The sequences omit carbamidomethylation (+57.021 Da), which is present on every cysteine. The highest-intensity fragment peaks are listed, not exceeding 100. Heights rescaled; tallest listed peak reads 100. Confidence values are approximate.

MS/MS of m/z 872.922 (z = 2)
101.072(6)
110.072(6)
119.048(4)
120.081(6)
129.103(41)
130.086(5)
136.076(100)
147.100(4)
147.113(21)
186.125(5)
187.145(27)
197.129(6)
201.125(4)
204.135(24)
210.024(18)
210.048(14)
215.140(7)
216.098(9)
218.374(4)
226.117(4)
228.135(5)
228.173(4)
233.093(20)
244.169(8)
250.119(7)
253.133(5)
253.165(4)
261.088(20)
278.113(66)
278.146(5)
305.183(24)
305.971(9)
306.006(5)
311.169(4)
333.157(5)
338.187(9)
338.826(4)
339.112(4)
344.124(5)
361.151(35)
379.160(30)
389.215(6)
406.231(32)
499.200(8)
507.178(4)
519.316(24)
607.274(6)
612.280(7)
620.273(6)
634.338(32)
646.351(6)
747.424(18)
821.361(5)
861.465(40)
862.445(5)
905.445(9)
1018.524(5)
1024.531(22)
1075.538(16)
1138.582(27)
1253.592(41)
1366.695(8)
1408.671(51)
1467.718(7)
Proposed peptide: YNTLN(deam)NYNIDLTTGK (99%)
Calculated monoisotopic mass: 1743.8315 Da; Bond coverage: 13 of 14; Residues whose order the peaks leave open: Y1-N2
Assignments: y1-H2O at 129.103, y1-NH3 at 130.086, Imm-Y at 136.076, y1 at 147.113, y2-H2O at 186.125, int(TL-CO) at 187.145, int(TL-H2O) at 197.129, y2 at 204.135, int(TL) at 215.140, int(NT) at 216.098, int(NI) at 228.135, a2 at 250.119, b2-NH3 at 261.088, b2 at 278.113, y3 at 305.183, b3-H2O at 361.151, b3 at 379.160, y4 at 406.231, y5 at 519.316, b5 at 607.274, y6 at 634.338, y7 at 747.424, y8 at 861.465, y9 at 1024.531, y10 at 1138.582, y11 at 1253.592, y12 at 1366.695, y13 at 1467.718

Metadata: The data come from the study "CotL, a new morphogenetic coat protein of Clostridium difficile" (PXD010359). Taxonomy: Clostridioides difficile 630. The sample: strain: 630; material: spores; extract: total spore proteins, urea 8 M. Proteins were cut into peptides with trypsin. Run on Q Exactive HF, fragmented with HCD.